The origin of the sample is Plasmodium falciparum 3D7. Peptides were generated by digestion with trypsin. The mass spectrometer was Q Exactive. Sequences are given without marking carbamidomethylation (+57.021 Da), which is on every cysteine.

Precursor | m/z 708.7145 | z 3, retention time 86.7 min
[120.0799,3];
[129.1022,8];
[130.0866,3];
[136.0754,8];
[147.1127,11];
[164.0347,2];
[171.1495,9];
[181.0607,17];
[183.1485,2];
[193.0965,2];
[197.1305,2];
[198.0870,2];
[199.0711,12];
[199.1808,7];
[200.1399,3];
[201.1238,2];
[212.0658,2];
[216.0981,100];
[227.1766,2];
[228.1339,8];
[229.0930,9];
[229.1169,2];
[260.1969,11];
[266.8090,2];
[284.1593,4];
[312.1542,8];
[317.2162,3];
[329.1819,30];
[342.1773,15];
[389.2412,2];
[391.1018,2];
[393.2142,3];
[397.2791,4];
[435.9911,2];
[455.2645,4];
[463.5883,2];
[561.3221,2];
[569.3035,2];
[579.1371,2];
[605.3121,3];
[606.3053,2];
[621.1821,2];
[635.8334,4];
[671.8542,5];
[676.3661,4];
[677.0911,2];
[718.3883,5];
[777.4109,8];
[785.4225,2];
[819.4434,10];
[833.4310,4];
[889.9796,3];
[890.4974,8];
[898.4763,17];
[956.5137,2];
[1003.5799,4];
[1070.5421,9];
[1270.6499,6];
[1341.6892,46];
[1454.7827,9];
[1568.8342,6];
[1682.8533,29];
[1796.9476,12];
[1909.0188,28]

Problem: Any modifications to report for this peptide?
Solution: No, none to report.

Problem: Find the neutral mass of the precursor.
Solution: 2123.122 Da, which is the difference m/z − 1.00728 multiplied by 3.

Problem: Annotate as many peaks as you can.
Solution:
- 147.11: y1
- 260.20: y2
- 389.24: y3
- 605.31: y5
- 718.39: y6
- 819.44: y7
- 956.51: y8
- 1070.54: y9
- 1270.65: y11
- 635.83: y11^2
- 1341.69: y12
- 1454.78: y13
- 1568.83: y14
- 1682.85: y15
- 898.48: y16^2
- 1909.02: y17
- 216.10: b2
- 329.18: b3
- 129.10: y1-H2O
- 130.09: y1-NH3
- 833.43: y15-NH3^2
- 889.98: y16-NH3^2
- 198.09: b2-H2O
- 199.07: b2-NH3
- 312.15: b3-NH3
- 199.18: LL-CO internal
- 200.14: LN-CO internal
- 201.12: SL internal
- 227.18: LL internal
- 228.13: LN internal
- 229.09: NN internal
- 342.18: LNN internal

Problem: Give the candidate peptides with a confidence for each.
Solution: SQLLNNIASLNHTLSEEIK (confidence 99%)